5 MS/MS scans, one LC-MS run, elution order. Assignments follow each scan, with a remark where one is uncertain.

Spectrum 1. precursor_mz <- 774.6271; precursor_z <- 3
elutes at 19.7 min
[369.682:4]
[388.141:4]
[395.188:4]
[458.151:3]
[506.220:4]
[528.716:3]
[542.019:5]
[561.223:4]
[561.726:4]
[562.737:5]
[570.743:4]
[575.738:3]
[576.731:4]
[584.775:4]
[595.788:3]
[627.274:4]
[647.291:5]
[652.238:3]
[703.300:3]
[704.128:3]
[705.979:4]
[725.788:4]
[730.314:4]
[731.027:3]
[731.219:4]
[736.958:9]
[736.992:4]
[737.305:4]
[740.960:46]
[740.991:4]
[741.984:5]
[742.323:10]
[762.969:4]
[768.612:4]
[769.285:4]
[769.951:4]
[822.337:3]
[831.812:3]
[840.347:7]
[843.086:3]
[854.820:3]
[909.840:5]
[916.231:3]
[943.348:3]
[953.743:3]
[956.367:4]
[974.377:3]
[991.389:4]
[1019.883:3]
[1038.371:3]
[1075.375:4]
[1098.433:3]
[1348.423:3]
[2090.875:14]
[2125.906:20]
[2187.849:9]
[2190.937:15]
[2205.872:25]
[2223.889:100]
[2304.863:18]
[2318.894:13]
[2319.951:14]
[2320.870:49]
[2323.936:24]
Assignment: ETQTHENMS[Phospho]QLS[Phospho]EEEQNK (tentative, 55%)
Fragment matches: 528.72 -> y8++ | 647.29 -> y5 | 768.61 -> p-H2O+++ | 822.34 -> b7-H2O | 840.35 -> b7 | 943.35 -> y7

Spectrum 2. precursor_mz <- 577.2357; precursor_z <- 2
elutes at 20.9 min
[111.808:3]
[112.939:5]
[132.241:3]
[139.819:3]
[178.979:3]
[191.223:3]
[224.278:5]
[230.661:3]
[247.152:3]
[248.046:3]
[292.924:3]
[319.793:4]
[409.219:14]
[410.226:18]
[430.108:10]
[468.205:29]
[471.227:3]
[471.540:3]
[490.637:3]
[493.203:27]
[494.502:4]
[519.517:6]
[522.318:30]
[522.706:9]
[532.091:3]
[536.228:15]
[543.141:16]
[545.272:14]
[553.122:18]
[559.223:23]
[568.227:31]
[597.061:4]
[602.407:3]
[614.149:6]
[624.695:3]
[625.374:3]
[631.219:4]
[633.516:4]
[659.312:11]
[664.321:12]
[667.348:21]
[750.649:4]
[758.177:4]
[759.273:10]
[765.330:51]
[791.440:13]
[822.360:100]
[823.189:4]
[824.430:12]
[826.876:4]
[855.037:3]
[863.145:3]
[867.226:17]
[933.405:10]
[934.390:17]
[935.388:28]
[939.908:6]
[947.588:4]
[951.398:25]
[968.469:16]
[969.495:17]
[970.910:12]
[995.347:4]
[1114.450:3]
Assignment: DSEGY[Phospho]IYAR (good, 95%)
Fragment matches: 409.22 -> y3 | 568.23 -> p-H2O++ | 614.15 -> b5-H2O | 765.33 -> y5 | 822.36 -> y6 | 951.40 -> y7

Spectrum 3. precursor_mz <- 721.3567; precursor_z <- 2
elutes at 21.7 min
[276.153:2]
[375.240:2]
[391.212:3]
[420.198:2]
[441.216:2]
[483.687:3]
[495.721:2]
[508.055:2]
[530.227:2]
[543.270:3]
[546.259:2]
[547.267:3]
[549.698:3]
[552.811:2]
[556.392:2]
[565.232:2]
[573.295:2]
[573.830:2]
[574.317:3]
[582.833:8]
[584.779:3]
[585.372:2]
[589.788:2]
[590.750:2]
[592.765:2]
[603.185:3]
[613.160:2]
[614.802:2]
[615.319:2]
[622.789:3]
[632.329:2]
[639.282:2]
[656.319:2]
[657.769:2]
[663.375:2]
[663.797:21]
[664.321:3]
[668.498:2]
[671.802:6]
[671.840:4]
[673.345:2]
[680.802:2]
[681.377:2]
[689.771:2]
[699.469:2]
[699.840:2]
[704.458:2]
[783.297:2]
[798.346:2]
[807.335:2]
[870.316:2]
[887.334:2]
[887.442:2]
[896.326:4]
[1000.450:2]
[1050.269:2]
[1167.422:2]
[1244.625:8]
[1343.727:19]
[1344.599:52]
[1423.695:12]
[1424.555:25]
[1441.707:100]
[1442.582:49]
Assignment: RTNSSSSS[Phospho]PVVLK (speculative, 20%); alternatively RTNSSSS[Phospho]SPVVLK (speculative, 20%); alternatively RTNSSS[Phospho]SSPVVLK (speculative, 15%)
Fragment matches, assuming the first: 441.22 -> b4-H2O | 483.69 -> b9-H2O++ | 546.26 -> b5 | 870.32 -> b8-NH3 | 887.33 -> b8 | 1441.71 -> p

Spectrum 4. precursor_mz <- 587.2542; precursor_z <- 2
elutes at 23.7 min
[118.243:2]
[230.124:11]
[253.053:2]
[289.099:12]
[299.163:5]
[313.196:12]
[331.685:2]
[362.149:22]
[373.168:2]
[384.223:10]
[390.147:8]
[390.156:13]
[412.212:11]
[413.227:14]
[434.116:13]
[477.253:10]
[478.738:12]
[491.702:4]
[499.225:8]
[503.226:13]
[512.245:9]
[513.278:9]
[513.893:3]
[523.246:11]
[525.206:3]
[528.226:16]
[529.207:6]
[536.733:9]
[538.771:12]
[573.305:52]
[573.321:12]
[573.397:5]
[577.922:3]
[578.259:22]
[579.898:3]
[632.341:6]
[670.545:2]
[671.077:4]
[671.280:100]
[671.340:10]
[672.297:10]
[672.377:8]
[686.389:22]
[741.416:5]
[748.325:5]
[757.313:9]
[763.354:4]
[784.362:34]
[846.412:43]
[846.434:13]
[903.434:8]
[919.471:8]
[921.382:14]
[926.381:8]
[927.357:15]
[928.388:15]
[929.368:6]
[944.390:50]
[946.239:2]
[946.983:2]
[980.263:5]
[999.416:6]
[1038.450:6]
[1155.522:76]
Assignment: TQC[Carbamidomethyl]IPYS[Phospho]PK (firm, 99%)
Fragment matches: 289.10 -> int. QC[Carbamidomethyl] | 362.15 -> a3 | 390.15 -> b3 | 503.23 -> b4 | 528.23 -> y8-NH3++ | 536.73 -> y8++ | 573.31 -> y5-H3PO4 | 578.26 -> p-H2O++ | 671.28 -> y5 | 686.39 -> y6-H3PO4 | 763.35 -> b6 | 784.36 -> y6 | 846.41 -> y7-H3PO4 | 926.38 -> y7-H2O | 927.36 -> y7-NH3 | 944.39 -> y7

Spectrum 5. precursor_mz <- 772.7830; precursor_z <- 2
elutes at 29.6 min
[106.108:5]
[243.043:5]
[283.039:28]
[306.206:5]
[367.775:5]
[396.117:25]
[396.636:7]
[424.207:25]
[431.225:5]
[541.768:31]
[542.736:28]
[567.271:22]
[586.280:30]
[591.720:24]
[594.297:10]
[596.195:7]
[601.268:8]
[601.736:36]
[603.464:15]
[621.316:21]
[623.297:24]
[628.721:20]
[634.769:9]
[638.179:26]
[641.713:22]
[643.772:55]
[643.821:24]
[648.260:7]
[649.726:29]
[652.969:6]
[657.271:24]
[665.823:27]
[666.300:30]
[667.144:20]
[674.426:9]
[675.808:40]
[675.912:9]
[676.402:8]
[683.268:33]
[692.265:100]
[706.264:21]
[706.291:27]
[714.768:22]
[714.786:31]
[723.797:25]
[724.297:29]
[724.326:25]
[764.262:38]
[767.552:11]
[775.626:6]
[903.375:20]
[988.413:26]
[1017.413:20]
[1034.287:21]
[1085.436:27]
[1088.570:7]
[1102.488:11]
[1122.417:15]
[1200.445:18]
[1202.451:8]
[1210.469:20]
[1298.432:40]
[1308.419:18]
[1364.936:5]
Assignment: VHGEPTS[Phospho]DLS[Phospho]DID (tentative, 40%); alternatively VHGEPT[Phospho]SDLS[Phospho]DID (speculative, 30%); alternatively VHGEPT[Phospho]S[Phospho]DLSDID (speculative, 20%)
Fragment matches, assuming the first: 649.73 -> b11++ | 657.27 -> b12-H3PO4++ | 706.26 -> b12++ | 723.80 -> p-H3PO4++ | 724.30 -> p-H3PO4++ isotope | 764.26 -> p-NH3++ | 1085.44 -> b10-H3PO4 | 1200.45 -> b11-H3PO4 | 1210.47 -> y11-H3PO4 | 1298.43 -> b11 | 1308.42 -> y11

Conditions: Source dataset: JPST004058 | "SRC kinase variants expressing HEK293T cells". The analysed material came from Homo sapiens. Sample details: strain: HEK293T; material: cell lysate; extract: TiO2 phosphopeptide enrichment. Enzyme: trypsin.